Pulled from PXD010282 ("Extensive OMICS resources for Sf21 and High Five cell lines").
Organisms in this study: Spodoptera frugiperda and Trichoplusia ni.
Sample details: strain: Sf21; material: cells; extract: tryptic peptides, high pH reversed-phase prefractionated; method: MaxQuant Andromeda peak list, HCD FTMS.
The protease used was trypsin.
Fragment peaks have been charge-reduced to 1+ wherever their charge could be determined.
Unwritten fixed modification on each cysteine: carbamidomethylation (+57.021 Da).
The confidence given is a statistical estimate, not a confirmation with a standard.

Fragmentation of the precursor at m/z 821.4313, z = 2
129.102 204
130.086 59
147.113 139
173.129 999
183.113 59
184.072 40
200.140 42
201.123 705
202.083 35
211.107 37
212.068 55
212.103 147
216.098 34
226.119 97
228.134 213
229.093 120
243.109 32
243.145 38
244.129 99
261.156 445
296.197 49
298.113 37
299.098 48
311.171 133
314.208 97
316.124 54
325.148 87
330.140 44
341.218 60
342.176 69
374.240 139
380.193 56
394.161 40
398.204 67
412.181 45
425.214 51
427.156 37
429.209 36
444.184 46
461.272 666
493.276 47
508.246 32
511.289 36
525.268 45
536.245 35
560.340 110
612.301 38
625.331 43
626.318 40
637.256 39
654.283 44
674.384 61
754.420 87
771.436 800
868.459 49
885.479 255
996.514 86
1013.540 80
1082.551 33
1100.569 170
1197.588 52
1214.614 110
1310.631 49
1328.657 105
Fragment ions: 147.113 -> y1, 261.156 -> y2, 374.240 -> y3, 461.272 -> y4, 560.340 -> y5, 674.384 -> y6, 771.436 -> y7, 885.479 -> y8, 1013.540 -> y9, 1100.569 -> y10, 1214.614 -> y11, 1328.657 -> y12, 201.123 -> b2, 314.208 -> b3, 129.102 -> y1-H2O, 130.086 -> y1-NH3, 243.145 -> y2-H2O, 244.129 -> y2-NH3, 868.459 -> y8-NH3, 996.514 -> y9-NH3, 1082.551 -> y10-H2O, 1197.588 -> y11-NH3, 183.113 -> b2-H2O, 296.197 -> b3-H2O, 525.268 -> b5-NH3, 612.301 -> b6-NH3, 173.129 -> a2, 184.072 -> int. NS-H2O, 200.140 -> int. LN-CO, 202.083 -> int. NS, 212.103 -> int. NP, 216.098 -> int. SQ, 228.134 -> int. LN, 229.093 -> int. NN, 243.109 -> int. QN, 298.113 -> int. NNS-H2O, 311.171 -> int. PNV, 316.124 -> int. NNS, 330.140 -> int. NSQ, 341.218 -> int. ILN, 342.176 -> int. LNN, 398.204 -> int. PNVS, 425.214 -> int. NPNV, 429.209 -> int. LNNS, 444.184 -> int. NNSQ, 511.289 -> int. PNVSL, 625.331 -> int. PNVSLN
Best hit: SILNNSQNPNVSLNK 99%
Modifications: none; Precursor mass error: -0.1 ppm; Bonds covered: 13 of 14; Residues whose order the peaks leave open: S1-I2